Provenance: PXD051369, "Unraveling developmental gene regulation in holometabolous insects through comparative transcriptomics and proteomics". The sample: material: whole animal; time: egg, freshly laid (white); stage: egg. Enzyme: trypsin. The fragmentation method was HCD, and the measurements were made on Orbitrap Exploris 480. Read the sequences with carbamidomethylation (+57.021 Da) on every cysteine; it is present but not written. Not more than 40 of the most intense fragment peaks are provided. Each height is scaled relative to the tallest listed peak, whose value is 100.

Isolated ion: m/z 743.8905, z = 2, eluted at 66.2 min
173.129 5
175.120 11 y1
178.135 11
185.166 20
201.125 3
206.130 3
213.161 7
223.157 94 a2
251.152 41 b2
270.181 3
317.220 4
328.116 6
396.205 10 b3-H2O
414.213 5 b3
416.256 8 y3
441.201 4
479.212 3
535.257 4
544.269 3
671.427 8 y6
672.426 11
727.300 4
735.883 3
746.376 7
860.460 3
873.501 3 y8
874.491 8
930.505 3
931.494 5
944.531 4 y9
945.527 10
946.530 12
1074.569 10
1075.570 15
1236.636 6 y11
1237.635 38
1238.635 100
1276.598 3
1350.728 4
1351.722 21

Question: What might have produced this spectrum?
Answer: HIYEASDAALQLR
Probability: 0.99

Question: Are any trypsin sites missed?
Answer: No site was missed.

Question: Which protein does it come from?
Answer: Inter-alpha-trypsin inhibitor heavy chain H4-like (A0A8R2HM57), residues 517 to 529 (not unique: other genes encoding it, 3).

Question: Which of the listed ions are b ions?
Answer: b2 and b3.